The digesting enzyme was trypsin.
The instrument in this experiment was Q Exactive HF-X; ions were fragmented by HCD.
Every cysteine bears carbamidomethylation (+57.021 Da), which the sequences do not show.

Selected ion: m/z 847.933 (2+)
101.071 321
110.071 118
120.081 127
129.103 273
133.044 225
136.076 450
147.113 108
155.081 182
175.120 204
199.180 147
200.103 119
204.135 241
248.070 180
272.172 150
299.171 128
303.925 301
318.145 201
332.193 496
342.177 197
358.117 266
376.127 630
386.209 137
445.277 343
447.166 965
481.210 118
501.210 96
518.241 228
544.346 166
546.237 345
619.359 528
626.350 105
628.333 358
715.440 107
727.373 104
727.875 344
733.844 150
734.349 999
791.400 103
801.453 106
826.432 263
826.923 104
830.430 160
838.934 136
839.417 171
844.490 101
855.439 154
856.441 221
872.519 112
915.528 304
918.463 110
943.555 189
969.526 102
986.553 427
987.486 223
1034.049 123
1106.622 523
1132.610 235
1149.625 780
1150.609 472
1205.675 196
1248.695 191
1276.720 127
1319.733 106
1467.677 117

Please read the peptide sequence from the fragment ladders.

The 2+ precursor ion, m/z 847.933, has neutral mass 1693.851 Da.

y ladder as read from the C-terminus, with water plus a proton (19.018) as the base:
y1 147.113: +128.095 = K
y2 204.135: +57.022 = G
y? 332.193: +128.058 = a gap consistent with Q, or A + G
y? 445.277: +113.084 = L/I
y? 544.346: +99.069 = V
y? 715.440: +171.094 = K(+43.01)
y? 844.490: +129.050 = E
y? 915.528: +71.038 = A
y? 1149.625: +234.097 = a gap consistent with A + Y, or F + S, or H + P
y? 1248.695: +99.070 = V
y? 1319.733: +71.038 = A
Remainder from the last y ion to MH+: 375.13 = unidentified residues

b ladder, read from the N-terminal end, beginning with a proton (1.007):
b2 248.070: +247.063 = a gap consistent with C(+57.02) + S
b3 376.127: +128.057 = Q
b4 447.166: +71.039 = A
b5 546.237: +99.071 = V

What the steps support is [247.063 Da]QAV[234.097 Da]AEK[+43.0058]VL[128.058 Da]GK; they leave the rest open. Each L may be isoleucine.

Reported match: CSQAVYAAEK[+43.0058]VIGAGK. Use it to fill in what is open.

C[+57.0215]S weighs 247.063, for the gap of 247.063.
YA weighs 234.100, for the gap of 234.097.
GA weighs 128.059, for the gap of 128.058.
Its calculated mass is 1693.846 Da, and the precursor gives 1693.851.

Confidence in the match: fairly high, 90%
Fragment matches:
y1+	147.113
y2+	204.135
y4+	332.193
y5+	445.277
y6+	544.346
y7+	715.440
y8+	844.490
y9+	915.528
y11+	1149.625
y12+	1248.695
y13+	1319.733
b2+	248.070
b3+	376.127
b4+	447.166
b5+	546.237
y1-H2O+	129.103
b3-H2O+	358.117
a1+	133.044
a5+	518.241
prec-NH3++	839.417
int(QA)	200.103
int(QAV)	299.171
Imm-Q	101.071
Imm-Y	136.076